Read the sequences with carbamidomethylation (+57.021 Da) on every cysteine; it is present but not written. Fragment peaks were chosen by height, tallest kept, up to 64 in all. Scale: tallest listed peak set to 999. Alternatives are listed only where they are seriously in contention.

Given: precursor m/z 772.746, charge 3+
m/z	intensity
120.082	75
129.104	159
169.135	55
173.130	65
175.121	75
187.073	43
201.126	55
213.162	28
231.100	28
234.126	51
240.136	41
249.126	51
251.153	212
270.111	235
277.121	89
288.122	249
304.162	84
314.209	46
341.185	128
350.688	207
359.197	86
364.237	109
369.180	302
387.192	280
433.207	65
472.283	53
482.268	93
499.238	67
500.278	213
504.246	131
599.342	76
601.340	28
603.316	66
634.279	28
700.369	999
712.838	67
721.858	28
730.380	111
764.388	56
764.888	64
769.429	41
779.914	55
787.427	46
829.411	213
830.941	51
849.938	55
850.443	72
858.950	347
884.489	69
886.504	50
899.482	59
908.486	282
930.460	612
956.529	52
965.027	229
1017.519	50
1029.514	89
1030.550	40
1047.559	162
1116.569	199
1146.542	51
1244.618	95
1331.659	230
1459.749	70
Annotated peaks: 175.121 = y(1), 304.162 = y(2), 433.207 = y(3), 504.246 = y(4), 603.316 = y(5), 700.369 = y(6), 350.688 = y(6)^2+, 829.411 = y(7), 930.460 = y(8), 1116.569 = y(10), 1244.618 = y(12), 1331.659 = y(13), 359.197 = internal-ASVT
Sequence: RRSSTQLRSGASVTEPVAEER
Confidence in the match: 0.99
Not ruled out: n/a
Formula: C93H162N34O35
Calculated monoisotopic mass: 2315.1942 Da
Bond coverage: 11 of 20
Organism: Homo sapiens

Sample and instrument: The sample is from Homo sapiens. Frag. method: HCD.